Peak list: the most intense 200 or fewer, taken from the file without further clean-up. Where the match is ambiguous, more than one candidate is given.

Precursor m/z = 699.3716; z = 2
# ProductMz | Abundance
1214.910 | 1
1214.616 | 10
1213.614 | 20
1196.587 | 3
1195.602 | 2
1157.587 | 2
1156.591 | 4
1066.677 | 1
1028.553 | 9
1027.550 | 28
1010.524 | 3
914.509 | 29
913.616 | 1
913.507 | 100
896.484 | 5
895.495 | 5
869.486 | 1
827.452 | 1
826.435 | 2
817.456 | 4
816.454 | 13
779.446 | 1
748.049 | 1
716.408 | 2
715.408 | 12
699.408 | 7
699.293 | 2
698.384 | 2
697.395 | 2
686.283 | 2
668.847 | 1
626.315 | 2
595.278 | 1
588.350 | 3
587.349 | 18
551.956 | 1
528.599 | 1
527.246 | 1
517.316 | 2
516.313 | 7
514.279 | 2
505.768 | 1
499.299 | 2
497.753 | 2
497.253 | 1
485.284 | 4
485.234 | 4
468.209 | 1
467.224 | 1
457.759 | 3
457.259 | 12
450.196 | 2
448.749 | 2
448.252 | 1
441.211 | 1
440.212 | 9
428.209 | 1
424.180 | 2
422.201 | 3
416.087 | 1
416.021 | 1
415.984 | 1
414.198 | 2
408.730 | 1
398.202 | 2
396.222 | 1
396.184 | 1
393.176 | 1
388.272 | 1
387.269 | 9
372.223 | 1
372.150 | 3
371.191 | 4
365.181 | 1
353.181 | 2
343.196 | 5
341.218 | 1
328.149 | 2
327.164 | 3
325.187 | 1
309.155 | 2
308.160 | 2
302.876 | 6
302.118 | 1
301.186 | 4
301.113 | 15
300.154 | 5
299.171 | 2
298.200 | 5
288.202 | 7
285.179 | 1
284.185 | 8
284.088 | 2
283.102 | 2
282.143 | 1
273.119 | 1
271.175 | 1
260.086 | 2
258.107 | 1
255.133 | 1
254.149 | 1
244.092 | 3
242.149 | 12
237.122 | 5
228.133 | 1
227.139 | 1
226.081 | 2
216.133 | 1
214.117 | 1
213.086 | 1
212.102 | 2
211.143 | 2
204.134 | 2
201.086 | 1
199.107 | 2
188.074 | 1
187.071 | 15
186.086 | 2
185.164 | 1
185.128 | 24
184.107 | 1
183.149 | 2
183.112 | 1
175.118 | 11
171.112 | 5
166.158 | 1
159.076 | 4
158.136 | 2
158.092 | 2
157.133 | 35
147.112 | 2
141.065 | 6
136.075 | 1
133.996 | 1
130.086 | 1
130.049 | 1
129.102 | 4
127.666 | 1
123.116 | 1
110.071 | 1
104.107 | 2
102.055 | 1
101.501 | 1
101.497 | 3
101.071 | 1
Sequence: ALGQ(deam)NPTQAEVLR
Estimated confidence: 99%
Theoretical neutral mass: 1396.7310 Da; Error: -1.7 ppm; Explained intensity: 76%; Bond coverage: 11 of 12; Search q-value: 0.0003; Source protein: Myosin light chain 3 (Myl3, P09542); Residues: 91-103; Species: Mus musculus; Order not fixed by the main ion series: A1-L2
Labelled peaks: immonium Q = 101.071, immonium E = 102.055, a(2) = 157.133, y(1)-NH3 = 158.092, a(2) isotope = 158.136, internal-GQ(deam)-CO = 159.076, internal-LG = 171.112, y(1) = 175.118, internal-NP-CO = 184.107, b(2) = 185.128, internal-GQ(deam) = 187.071, internal-GQ(deam) isotope = 188.074, internal-PT = 199.107, internal-AE = 201.086, internal-NP = 212.102, b(3) = 242.149, internal-Q(deam)N = 244.092, y(2)-NH3 = 271.175, y(2) = 288.202, internal-LGQ(deam) = 300.154, internal-GQ(deam)N = 301.113, internal-GQ(deam)N isotope = 302.118, internal-PTQ-H2O = 309.155, internal-PTQ = 327.164, a(4) = 343.196, b(4)-H2O = 353.181, b(4) = 371.191, y(3) = 387.269, y(3) isotope = 388.272, internal-PTQA = 398.202, y(7)++ = 408.730, internal-LGQ(deam)N = 414.198, internal-NPTQ = 441.211, y(8)-H2O++ = 448.252, y(8)-NH3++ = 448.749, y(8)++ = 457.259, y(8)++ isotope = 457.759, b(5)-H2O = 467.224, b(5)-NH3 = 468.209, b(5) = 485.234, y(9)-NH3++ = 505.768, y(9)++ = 514.279, y(4) = 516.313, y(4) isotope = 517.316, internal-PTQAE = 527.246, y(5) = 587.349, y(5) isotope = 588.350, internal-PTQAEV = 626.315, y(6)-H2O = 697.395, y(6) = 715.408, y(6) isotope = 716.408, y(7) = 816.454, y(7) isotope = 817.456, y(8)-H2O = 895.495, y(8)-NH3 = 896.484, y(8) = 913.507, y(8) isotope = 914.509, y(9)-NH3 = 1010.524, y(9) = 1027.550, y(9) isotope = 1028.553, y(10) = 1156.591, y(10) isotope = 1157.587, y(11)-H2O = 1195.602, y(11)-NH3 = 1196.587, y(11) = 1213.614, y(11) isotope = 1214.616

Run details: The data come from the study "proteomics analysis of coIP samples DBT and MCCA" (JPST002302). The biological source of the sample is Mus musculus. Recorded for this sample: treatment: anti-DBT antibody pull-down. The proteins were cleaved with trypsin. Fragment spectra were generated by HCD and measured on Q Exactive.